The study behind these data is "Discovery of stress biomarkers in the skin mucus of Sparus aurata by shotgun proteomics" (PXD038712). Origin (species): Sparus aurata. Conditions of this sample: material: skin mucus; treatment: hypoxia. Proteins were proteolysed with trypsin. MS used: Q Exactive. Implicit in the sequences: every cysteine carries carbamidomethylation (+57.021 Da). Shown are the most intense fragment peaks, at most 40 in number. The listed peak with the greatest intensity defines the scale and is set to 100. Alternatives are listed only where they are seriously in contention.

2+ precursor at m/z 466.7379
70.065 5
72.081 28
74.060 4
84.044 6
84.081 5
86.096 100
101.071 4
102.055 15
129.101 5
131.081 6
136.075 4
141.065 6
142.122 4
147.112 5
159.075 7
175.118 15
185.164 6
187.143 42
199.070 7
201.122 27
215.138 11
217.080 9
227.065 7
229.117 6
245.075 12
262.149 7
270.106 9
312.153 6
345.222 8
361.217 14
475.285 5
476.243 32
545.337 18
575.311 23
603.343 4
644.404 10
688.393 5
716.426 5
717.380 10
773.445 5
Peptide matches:
  EDIVDSVR (prob. 0.99)
Mods: none | Monoisotopic mass: 931.4611 Da | Error: +0.2 ppm | Explained intensity: 59% | Cleavages seen: 5 of 7 | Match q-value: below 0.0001 | Neutral mass: 931.461 Da | Residues the ladder does not order: E1-D2, S6-V7
What each peak is: Imm-V at 72.081 | Imm-E-H2O at 84.044 | Imm-L/I at 86.096 | a1 at 102.055 | y1 at 175.118 | int(DI-CO) at 201.122 | a2 at 217.080 | b2-H2O at 227.065 | int(DI) at 229.117 | b2 at 245.075 | y3 at 361.217 | y4 at 476.243 | y5 at 575.311 | y6 at 688.393
Another precursor seems to contribute: ASEVSIGIR, 2+, precursor 466.26. Ions: b2 at 159.075 | y3 at 345.222 | y5 at 545.337 | y6 at 644.404 | y7 at 773.445